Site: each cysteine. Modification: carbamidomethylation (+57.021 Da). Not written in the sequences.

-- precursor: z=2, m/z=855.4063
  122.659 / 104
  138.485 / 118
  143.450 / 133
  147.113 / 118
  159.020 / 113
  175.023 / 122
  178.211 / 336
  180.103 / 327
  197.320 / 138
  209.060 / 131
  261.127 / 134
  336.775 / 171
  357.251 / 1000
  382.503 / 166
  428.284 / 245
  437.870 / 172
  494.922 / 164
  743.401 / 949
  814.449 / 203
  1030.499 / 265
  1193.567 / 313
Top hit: LM[Oxidation]QQYSEAPEIQEK
Conf.: highly likely
Modifications: oxidation on M2
Monoisotopic mass: 1708.7978 Da
Mass error: +0.1 ppm
Bond coverage: 5 of 13
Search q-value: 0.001
Species: Trichoplusia ni
Measured neutral mass: 1708.798 Da
Stretches of unproven order: L1-M2, S6-A8, P9-E13
Annotation:
743.401,y6
1193.567,y10
1030.499,y9
261.127,b2
147.113,y1

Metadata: Organisms in this study: Spodoptera frugiperda and Trichoplusia ni. Recorded for this sample: strain: High Five; material: cells; extract: tryptic peptides, high pH reversed-phase prefractionated; method: MaxQuant Andromeda peak list, HCD FTMS. Digest: trypsin. Note that fragments of known charge are reported as if singly charged.